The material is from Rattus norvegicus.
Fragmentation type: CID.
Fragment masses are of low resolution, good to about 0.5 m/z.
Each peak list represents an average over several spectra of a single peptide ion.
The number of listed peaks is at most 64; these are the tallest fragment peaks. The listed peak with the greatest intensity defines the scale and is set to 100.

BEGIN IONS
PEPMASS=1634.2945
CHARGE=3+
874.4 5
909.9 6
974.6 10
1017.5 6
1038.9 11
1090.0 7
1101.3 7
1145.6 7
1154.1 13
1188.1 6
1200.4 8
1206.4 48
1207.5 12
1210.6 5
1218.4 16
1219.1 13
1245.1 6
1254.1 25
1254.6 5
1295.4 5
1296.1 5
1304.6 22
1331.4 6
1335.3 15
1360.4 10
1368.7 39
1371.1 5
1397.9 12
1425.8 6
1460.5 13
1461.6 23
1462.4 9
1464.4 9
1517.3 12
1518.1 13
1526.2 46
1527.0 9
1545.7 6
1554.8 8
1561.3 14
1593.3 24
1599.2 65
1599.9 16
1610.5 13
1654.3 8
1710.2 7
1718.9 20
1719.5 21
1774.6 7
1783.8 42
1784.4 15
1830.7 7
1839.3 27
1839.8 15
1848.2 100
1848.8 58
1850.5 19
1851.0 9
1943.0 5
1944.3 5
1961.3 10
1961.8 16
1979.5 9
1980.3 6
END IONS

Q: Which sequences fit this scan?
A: KEEEGEEGEKGEEGETAEETEEATEGGAEGEAEEEPEEEGGEEEDS, very strong, 99%

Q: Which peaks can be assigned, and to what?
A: 874.4 is b(16)^2, 909.9 is b(17)^2, 974.6 is b(18)^2 or b(28)^3, 1038.9 is b(19)^2, 1154.1 is b(21)^2, 1206.4 is y(11), 1207.5 is y(11) iso1, 1218.4 is b(22)^2, 1245.1 is b(23)-H2O^2, 1254.1 is b(23)^2, 1295.4 is b(24)-H2O^2, 1304.6 is b(24)^2, 1331.4 is b(12), 1335.3 is y(12), 1360.4 is b(25)-NH3^2 or b(25)-H2O^2, 1368.7 is b(25)^2, 1397.9 is b(26)^2, 1460.5 is b(13), 1461.6 is b(28)^2, 1464.4 is y(13), 1517.3 is b(14) or b(29)-H2O^2, 1526.2 is b(29)^2, 1545.7 is b(30)-H2O^2, 1593.3 is y(14), 1599.2 is b(45)^3, 1610.5 is b(31)-NH3^2 or b(31)-H2O^2, 1710.2 is b(33)-H2O^2, 1718.9 is b(33)^2, 1774.6 is b(34)-H2O^2, 1783.8 is b(34)^2, 1839.3 is b(35)-H2O^2, 1848.2 is b(35)^2, 1850.5 is y(17), 1943.0 is y(37)^2, 1961.3 is b(37)^2, 1979.5 is y(18), 1980.3 is y(18) iso1

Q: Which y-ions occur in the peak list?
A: y11, y12, y13, y14, y17, y18 and y37.

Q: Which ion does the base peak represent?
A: It is b(35)^2 at m/z 1848.2: the first 35 residues (KEEEGEEGEKGEEGETAEETEEATEGGAEGEAEEE), charge 2+.